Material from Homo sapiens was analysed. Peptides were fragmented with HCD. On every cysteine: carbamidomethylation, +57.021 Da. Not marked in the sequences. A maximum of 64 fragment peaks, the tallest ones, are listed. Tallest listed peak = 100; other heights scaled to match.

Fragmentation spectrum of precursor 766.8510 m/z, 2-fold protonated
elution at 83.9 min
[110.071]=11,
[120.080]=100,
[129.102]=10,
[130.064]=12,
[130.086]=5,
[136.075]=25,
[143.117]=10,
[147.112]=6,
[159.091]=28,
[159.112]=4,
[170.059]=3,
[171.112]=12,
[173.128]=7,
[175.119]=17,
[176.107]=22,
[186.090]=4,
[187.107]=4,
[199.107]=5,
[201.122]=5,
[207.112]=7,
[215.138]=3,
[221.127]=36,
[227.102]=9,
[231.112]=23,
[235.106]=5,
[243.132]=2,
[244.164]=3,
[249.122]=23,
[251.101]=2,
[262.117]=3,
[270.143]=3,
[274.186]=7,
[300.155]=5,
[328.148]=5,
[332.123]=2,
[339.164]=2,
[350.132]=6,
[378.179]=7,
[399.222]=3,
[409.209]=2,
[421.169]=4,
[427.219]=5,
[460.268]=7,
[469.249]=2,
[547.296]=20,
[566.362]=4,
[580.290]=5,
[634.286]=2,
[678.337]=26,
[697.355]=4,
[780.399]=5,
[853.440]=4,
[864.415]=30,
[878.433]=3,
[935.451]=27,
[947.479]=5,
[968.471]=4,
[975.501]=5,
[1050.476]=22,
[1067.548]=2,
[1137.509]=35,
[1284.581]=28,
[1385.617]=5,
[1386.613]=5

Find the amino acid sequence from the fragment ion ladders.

Precursor m/z 766.8510, charge 2+, neutral mass 1531.687 Da.

y series (read from the C-terminus; start 19.018, water plus a proton):
y1 175.119: +156.101 = R
y2 274.186: +99.067 = V
y3 460.268: +186.082 = W
y4 547.296: +87.028 = S
y5 678.337: +131.041 = M
y6 864.415: +186.078 = W
y7 935.451: +71.036 = A
y8 1050.476: +115.025 = maybe D
y9 1137.509: +87.033 = S
y10 1284.581: +147.072 = F
y11 1385.617: +101.036 = T
Intact peptide (MH+) less the final y ion: 147.08 = F

Reading, N- to C-terminus: FTFS<gap 115.025>AWMSWVR (unresolved stretches are given as masses).

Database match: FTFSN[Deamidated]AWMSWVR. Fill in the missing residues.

- N[Deamidated]: calculated 115.027, observed 115.025
Total: 1531.692 Da calculated, 1531.687 Da from the precursor.

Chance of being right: 99%
Peak labels:
120.08 → imm. F
159.09 → imm. W
175.12 → y_1
207.11 → internal FS-CO
221.13 → a_2
231.11 → b_2-H2O
235.11 → internal FS
249.12 → b_2
274.19 → y_2
332.12 → internal FSN[Deamidated]-H2O
350.13 → internal FSN[Deamidated]
378.18 → b_3-H2O
421.17 → internal FSN[Deamidated]A
460.27 → y_3
547.30 → y_4
678.34 → y_5
864.42 → y_6
935.45 → y_7
1050.48 → y_8
1137.51 → y_9
1284.58 → y_10
1385.62 → y_11
1386.61 → y_11 M+1